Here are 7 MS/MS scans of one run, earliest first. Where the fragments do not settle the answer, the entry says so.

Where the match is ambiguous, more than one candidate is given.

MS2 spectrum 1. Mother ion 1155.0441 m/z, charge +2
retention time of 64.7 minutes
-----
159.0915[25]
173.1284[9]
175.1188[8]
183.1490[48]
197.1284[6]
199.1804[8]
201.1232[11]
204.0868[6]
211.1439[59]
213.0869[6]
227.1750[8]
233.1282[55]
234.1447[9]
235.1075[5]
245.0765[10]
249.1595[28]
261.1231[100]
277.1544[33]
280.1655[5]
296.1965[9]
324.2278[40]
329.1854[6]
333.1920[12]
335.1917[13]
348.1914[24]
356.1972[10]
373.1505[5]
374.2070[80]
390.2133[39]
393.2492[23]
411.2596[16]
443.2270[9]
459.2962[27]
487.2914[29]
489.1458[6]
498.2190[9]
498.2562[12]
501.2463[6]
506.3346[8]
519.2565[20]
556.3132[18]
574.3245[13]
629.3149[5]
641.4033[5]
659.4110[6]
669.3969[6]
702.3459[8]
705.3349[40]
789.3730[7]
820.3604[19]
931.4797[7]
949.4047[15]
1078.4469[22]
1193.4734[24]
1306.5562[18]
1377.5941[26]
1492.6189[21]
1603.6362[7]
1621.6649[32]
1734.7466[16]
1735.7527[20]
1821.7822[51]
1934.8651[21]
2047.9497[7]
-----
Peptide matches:
#1 YPIISIEDALDEEDWEGWK with an M+1 precursor (almost certain)
Chemical formula: C106H150N22O36
Bonds covered: 16 of 18
Matched peaks: y2 333.1920, y3 390.2133, y4 519.2565, y5 705.3349, y6 820.3604, y7 949.4047, y8 1078.4469, y9 1193.4734, y10 1306.5562, y11 1377.5941, y12 1492.6189, y13 1621.6649, y14 1734.7466, y15 1821.7822, y16 1934.8651, y17 2047.9497, b2 261.1231, b3 374.2070, b4 487.2914, b5 574.3245, b8 931.4797, y4-H2O 501.2463, b3-H2O 356.1972, b5-H2O 556.3132, b6-H2O 669.3969, a2 233.1282, a4 459.2962, internal-IS-CO 173.1284, internal-PI-CO 183.1490, internal-II-CO 199.1804, internal-IS 201.1232, internal-PI 211.1439, internal-II 227.1750, internal-ED 245.0765, internal-PII 324.2278, internal-WEG 373.1505, internal-PIIS 411.2596, internal-DEED 489.1458, imm(W) 159.0915, y14 isotope 1735.7527

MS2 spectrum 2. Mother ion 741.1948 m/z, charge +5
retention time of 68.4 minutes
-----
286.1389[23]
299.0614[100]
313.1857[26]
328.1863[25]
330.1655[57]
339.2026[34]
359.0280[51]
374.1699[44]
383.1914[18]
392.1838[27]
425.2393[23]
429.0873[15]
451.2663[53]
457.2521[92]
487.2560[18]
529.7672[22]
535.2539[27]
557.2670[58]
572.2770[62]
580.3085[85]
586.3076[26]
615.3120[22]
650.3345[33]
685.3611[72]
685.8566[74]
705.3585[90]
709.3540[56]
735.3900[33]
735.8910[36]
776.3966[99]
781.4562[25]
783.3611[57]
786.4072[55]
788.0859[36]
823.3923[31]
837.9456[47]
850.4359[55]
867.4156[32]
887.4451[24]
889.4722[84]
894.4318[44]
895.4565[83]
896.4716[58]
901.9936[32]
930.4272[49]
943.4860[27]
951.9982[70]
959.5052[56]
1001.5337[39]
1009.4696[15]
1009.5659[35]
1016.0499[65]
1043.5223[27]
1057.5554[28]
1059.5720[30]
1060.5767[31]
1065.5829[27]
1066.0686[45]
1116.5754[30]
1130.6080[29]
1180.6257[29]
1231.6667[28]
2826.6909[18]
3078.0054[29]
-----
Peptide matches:
#1 KKNADQPEFLQAVTEVLDSLRPVIDANEELYR with an M+1 precursor (almost certain)
Chemical formula: C163H262N44O54
Bonds covered: 18 of 31
Matched peaks: y3 451.2663, y4 580.3085, y5 709.3540, y6 823.3923, y7 894.4318, y8 1009.4696, y14 2+ 837.9456, y15 2+ 895.4565, y16 2+ 951.9982, y17 2+ 1001.5337, y18 2+ 1066.0686, y19 2+ 1116.5754, b6 685.3611, b9 2+ 529.7672, b10 2+ 586.3076, b11 2+ 650.3345, b12 2+ 685.8566, b13 2+ 735.3900, b15 2+ 850.4359, b19 2+ 1057.5554, b19 3+ 705.3585, y16-NH3 2+ 943.4860, b22-H2O 2+ 1231.6667, internal-LQA 313.1857, internal-VLD 328.1863, internal-VTE 330.1655, internal-PEF 374.1699, internal-PVID 425.2393, internal-PEFL 487.2560, internal-PEFLQ 615.3120, b13 2+ isotope 735.8910

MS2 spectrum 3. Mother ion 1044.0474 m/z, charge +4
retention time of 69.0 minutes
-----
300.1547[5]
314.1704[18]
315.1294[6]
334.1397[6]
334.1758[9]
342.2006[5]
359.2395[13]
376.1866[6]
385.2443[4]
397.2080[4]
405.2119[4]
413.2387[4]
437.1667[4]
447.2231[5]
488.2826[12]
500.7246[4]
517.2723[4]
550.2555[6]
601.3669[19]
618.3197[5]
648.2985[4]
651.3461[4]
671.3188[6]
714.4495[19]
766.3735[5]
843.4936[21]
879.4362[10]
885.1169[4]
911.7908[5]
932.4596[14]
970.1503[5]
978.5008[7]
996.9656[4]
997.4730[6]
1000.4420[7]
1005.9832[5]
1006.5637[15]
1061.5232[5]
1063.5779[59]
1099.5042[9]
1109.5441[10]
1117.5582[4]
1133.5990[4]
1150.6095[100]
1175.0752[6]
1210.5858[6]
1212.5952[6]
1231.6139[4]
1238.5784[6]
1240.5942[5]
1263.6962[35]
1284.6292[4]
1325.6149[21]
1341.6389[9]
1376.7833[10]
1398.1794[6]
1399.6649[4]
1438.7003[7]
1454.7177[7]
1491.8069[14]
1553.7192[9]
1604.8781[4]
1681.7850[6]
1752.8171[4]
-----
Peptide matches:
#1 VVDVTHDSM[Oxidation]VIELTGHQDKLDAFLDLLSGYEILELAR with an M+2 precursor (almost certain)
Chemical formula: C185H296N46O61S
Bonds covered: 25 of 36
Matched peaks: y3 359.2395, y4 488.2826, y5 601.3669, y6 714.4495, y7 843.4936, y8 1006.5637, y9 1063.5779, y10 1150.6095, y11 1263.6962, y12 1376.7833, y13 1491.8069, y14 1604.8781, b3 314.1704, b4 413.2387, b6 651.3461, b7 766.3735, b9 1000.4420, b9 2+ 500.7246, b10 1099.5042, b10 2+ 550.2555, b11 1212.5952, b12 1341.6389, b12 2+ 671.3188, b13 1454.7177, b18 2+ 996.9656, b20 2+ 1117.5582, b21 2+ 1175.0752, b22 2+ 1210.5858, b25 2+ 1398.1794, b25 3+ 932.4596, b26 3+ 970.1503, a4 385.2443, internal-LDA 300.1547, internal-DAF 334.1397, internal-VIE 342.2006, internal-FLD 376.1866, internal-SGYE 437.1667, internal-LDAF 447.2231, b18 2+ isotope 997.4730

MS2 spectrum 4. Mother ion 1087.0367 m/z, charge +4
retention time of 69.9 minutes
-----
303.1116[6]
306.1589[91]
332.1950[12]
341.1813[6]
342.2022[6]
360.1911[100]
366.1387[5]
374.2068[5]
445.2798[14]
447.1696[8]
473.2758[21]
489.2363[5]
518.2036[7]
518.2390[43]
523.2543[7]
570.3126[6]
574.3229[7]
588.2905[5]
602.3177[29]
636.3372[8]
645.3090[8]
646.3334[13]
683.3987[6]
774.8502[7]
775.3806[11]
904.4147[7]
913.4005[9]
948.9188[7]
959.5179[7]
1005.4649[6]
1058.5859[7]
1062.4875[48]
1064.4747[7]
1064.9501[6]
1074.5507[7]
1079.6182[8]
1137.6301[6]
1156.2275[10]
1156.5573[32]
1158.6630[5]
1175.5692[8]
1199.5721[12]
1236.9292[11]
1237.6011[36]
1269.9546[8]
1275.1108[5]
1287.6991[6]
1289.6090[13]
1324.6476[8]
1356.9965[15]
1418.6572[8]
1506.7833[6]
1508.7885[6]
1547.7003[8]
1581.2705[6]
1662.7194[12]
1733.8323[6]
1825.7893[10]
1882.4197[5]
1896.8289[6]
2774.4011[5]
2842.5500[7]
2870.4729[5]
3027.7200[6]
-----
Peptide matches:
#1 YLPYVIEPSLGADRVVLAFLC[Carbamidomethyl]AAYDEENIGTEEKPDMR with an M+1 precursor (highly likely)
Chemical formula: C194H299N47O62S2
Bonds covered: 18 of 37
Matched peaks: y2 306.1589, y4 518.2390, y5 646.3334, y6 775.3806, y7 904.4147, y8 1005.4649, y9 1062.4875, y10 1175.5692, y10 2+ 588.2905, y11 1289.6090, y11 2+ 645.3090, y12 1418.6572, y13 1547.7003, y14 1662.7194, y15 1825.7893, y15 2+ 913.4005, y16 1896.8289, y16 2+ 948.9188, y31 2+ 1733.8323, y31 3+ 1156.2275, y33 3+ 1236.9292, y34 3+ 1269.9546, b3 374.2068, b5 636.3372, internal-C[Carbamidomethyl]AA 303.1116, internal-LAF 332.1950, internal-KPD 341.1813, internal-VIE 342.2022, internal-PYV 360.1911, internal-LAFL 445.2798, internal-LPYV 473.2758, internal-PYVIE 602.3177, y31 3+ isotope 1156.5573

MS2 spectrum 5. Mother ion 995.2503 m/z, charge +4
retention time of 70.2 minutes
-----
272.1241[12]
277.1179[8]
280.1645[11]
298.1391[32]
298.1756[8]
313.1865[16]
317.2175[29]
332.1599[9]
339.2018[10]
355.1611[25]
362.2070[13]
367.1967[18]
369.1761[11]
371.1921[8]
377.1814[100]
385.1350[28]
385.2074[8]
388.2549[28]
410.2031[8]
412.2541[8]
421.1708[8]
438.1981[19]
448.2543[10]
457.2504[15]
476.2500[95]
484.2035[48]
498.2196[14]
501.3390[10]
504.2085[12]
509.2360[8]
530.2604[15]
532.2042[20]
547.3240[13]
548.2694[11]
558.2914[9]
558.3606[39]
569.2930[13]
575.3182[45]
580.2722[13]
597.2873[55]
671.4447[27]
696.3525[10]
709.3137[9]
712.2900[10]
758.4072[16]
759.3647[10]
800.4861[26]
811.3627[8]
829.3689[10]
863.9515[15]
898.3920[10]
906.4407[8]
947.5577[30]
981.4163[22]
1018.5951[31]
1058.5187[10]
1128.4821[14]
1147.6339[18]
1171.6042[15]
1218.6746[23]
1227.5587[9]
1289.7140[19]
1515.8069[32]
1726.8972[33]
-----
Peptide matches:
#1 NVYVVPEQELPDGDFPTVSYPNPEAAEAFELGLALGK with an M+2 precursor (almost certain)
Chemical formula: C182H271N41O59
Bonds covered: 18 of 36
Matched peaks: y3 317.2175, y4 388.2549, y5 501.3390, y6 558.3606, y7 671.4447, y8 800.4861, y9 947.5577, y10 1018.5951, y11 1147.6339, y12 1218.6746, y13 1289.7140, y15 1515.8069, y15 2+ 758.4072, y17 1726.8972, y17 2+ 863.9515, b3 377.1814, b4 476.2500, b5 575.3182, b9 1058.5187, b10 1171.6042, b5-NH3 558.2914, a4 448.2543, a5 547.3240, internal-EAA 272.1241, internal-FE 277.1179, internal-PTV-H2O 280.1645, internal-PEA 298.1391, internal-PTV 298.1756, internal-PEQ 355.1611, internal-VYV 362.2070, internal-PEAA 369.1761, internal-QEL 371.1921, internal-PDGD 385.1350, internal-PTVS 385.2074, internal-PNPE 438.1981, internal-PEQE 484.2035, internal-PEAAE 498.2196, internal-PNPEA 509.2360, internal-PDGDF 532.2042, internal-PTVSY 548.2694, internal-PNPEAA 580.2722, internal-PEQEL 597.2873

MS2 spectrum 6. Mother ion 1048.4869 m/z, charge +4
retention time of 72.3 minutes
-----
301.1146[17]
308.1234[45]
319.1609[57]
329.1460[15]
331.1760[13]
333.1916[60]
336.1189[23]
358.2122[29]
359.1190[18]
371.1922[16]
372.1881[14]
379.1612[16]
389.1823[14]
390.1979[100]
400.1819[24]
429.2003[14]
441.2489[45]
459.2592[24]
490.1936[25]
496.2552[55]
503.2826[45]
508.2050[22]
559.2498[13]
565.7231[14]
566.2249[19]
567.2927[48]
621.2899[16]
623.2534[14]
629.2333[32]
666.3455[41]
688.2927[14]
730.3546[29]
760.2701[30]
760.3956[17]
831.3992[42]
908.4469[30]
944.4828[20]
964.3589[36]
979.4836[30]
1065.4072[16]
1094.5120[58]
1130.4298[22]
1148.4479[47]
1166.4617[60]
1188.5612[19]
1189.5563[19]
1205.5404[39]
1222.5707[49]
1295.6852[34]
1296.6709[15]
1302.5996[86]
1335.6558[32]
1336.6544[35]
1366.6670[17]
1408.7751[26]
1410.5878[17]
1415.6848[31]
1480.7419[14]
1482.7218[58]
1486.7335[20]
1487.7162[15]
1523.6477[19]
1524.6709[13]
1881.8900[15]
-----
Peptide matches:
#1 DSM[Oxidation]AHAMGFTTPFLTFTGDYVADNVFIQDANQYIADGK with an M+3 precursor (more likely than not)
#2 DSMAHAM[Oxidation]GFTTPFLTFTGDYVADNVFIQDANQYIADGK with an M+3 precursor (less likely)
Matched peaks for the leading candidate: y3 319.1609, y4 390.1979, y5 503.2826, y6 666.3455, y8 908.4469, y9 979.4836, y10 1094.5120, y11 1222.5707, y12 1335.6558, y13 1482.7218, y17 1881.8900, b6 629.2333, b7 760.2701, b9 964.3589, b10 1065.4072, b11 1166.4617, b13 1410.5878, y4-H2O 372.1881, y11-NH3 1205.5404, b11-H2O 1148.4479, b12-H2O 2+ 623.2534, internal-ADN 301.1146, internal-DNV 329.1460, internal-GDY 336.1189, internal-PFL 358.2122, internal-VADN 400.1819, internal-TPFL 459.2592, y12 isotope 1336.6544

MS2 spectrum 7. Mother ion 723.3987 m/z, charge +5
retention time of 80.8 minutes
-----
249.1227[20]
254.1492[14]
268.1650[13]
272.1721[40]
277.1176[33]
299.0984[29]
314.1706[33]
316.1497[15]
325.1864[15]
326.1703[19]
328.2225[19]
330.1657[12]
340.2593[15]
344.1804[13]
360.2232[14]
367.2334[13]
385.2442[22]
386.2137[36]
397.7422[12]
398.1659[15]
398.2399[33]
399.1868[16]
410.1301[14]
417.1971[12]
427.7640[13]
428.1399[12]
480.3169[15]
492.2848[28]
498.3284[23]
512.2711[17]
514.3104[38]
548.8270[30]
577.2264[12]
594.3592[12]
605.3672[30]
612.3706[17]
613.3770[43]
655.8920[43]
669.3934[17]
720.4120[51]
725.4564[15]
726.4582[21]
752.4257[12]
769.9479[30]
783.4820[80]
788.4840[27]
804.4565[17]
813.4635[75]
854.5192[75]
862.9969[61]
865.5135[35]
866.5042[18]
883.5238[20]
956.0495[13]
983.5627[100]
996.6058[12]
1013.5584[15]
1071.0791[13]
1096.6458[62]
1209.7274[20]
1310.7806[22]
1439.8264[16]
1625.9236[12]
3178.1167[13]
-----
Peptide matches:
#1 TIIGINLSALEAFEN[Deamidated]DSVVSVETLIEAGIVKNPR (about even)
#2 TIIGINLSALEAFENDSVVSVETLIEAGIVKNPR with an M+1 precursor (about even)
Matched peaks for the leading candidate: y2 272.1721, y3 386.2137, y4 514.3104, y5 613.3770, y6 726.4582, y7 783.4820, y8 854.5192, y8 2+ 427.7640, y9 983.5627, y9 2+ 492.2848, y10 1096.6458, y10 2+ 548.8270, y11 1209.7274, y11 2+ 605.3672, y12 1310.7806, y12 2+ 655.8920, y13 1439.8264, y13 2+ 720.4120, y14 2+ 769.9479, y15 1625.9236, y15 2+ 813.4635, y16 2+ 862.9969, y18 2+ 956.0495, y19 2+ 1013.5584, y20 2+ 1071.0791, b3 328.2225, b4 385.2442, b5 498.3284, b6 612.3706, b7 725.4564, b9 883.5238, b10 996.6058, y15-H2O 2+ 804.4565, b4-H2O 367.2334, b5-H2O 480.3169, b6-H2O 594.3592, b9-H2O 865.5135, b9-NH3 866.5042, internal-FE-CO 249.1227, internal-FE 277.1176, internal-ALE 314.1706, internal-SVE 316.1497, internal-ETL-H2O 326.1703, internal-VET 330.1657, internal-ETL 344.1804, internal-IGIN 398.2399, internal-SVET 417.1971

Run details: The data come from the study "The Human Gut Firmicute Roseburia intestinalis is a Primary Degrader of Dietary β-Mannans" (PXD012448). The sample is from Roseburia intestinalis L1-82. Recorded for this sample: strain: L1-82; genome: PRJNA30005; medium: YCFA with 0.5% glucose; time: mid-exponential phase. The protein sample was treated with trypsin for digestion. How were the spectra acquired? On Q Exactive, using HCD.